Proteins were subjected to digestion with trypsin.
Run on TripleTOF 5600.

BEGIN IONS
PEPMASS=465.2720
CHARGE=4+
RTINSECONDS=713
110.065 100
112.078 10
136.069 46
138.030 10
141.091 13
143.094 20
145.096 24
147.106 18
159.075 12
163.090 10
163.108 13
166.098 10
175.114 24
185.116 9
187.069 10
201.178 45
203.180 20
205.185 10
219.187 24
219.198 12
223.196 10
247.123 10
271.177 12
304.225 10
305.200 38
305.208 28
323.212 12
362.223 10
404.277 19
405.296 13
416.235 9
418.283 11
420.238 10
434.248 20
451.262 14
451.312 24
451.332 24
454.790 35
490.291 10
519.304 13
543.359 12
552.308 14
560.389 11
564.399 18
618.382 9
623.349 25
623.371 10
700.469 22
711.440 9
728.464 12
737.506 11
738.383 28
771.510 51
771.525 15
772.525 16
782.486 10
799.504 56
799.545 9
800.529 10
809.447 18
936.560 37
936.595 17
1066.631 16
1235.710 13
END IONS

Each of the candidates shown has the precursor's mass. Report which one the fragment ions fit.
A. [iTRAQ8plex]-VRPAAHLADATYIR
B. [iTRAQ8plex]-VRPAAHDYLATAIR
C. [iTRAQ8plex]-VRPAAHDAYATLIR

Answer: A

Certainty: 0.99
Identified fragments: y1 at 175.114, y3 at 451.262, y4 at 552.308, y5 at 623.349, y6 at 738.383, b1 at 404.277, b2 at 560.389, b4 at 728.464, b5 at 799.504, b6 at 936.560, b9 at 1235.710, y2-NH3 at 271.177, b2-NH3 at 543.359, b4-NH3 at 711.440, b5-NH3 at 782.486, a4 at 700.469, a5 at 771.510, tag ion at 305.208